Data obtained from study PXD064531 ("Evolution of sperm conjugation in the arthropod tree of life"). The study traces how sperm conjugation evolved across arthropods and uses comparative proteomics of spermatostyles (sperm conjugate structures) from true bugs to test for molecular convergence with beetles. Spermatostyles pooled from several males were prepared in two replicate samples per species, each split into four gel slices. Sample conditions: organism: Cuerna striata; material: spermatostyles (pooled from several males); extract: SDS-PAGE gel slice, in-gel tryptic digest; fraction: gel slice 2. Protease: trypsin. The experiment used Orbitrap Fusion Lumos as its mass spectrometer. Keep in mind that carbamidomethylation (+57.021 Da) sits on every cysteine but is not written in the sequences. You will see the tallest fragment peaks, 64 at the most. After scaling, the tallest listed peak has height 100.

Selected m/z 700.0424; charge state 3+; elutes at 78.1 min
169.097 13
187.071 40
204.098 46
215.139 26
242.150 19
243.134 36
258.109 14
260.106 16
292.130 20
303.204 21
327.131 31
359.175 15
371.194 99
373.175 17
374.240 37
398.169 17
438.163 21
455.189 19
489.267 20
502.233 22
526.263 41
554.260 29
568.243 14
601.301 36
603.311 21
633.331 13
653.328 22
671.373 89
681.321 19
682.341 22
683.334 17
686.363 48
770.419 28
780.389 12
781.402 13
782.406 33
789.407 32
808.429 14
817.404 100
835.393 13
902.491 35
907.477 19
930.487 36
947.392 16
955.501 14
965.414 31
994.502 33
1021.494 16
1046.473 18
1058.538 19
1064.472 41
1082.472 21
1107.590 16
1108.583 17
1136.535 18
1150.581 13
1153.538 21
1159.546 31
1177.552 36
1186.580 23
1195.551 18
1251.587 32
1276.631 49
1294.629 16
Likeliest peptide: TRYPPAMLQQLQPAIQDK
Probability: 90%
PTMs: none; Theoretical neutral mass: 2097.1041 Da; Precursor mass error: +0.6 ppm; Backbone bonds with an ion: 5 of 17; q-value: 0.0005; Measured neutral mass: 2097.105 Da
Fragment ions:
169.097 13 ?
187.071 40 ?
204.098 46 ?
215.139 26 ?
242.150 19 ?
243.134 36 ?
258.109 14 ?
260.106 16 ?
292.130 20 ?
303.204 21 ?
327.131 31 ?
359.175 15 ?
371.194 99 ?
373.175 17 y3-17
374.240 37 ?
398.169 17 ?
438.163 21 ?
455.189 19 ?
489.267 20 ?
502.233 22 ?
526.263 41 ?
554.260 29 ?
568.243 14 ?
601.301 36 ?
603.311 21 ?
633.331 13 ?
653.328 22 ?
671.373 89 y6
681.321 19 ?
682.341 22 ?
683.334 17 ?
686.363 48 b6
770.419 28 ?
780.389 12 ?
781.402 13 ?
782.406 33 y7-17
789.407 32 a7
808.429 14 ?
817.404 100 b7
835.393 13 ?
902.491 35 a8
907.477 19 ?
930.487 36 b8
947.392 16 ?
955.501 14 ?
965.414 31 ?
994.502 33 ?
1021.494 16 ?
1046.473 18 ?
1058.538 19 b9
1064.472 41 ?
1082.472 21 ?
1107.590 16 ?
1108.583 17 ?
1136.535 18 ?
1150.581 13 ?
1153.538 21 ?
1159.546 31 ?
1177.552 36 ?
1186.580 23 ?
1195.551 18 ?
1251.587 32 ?
1276.631 49 ?
1294.629 16 ?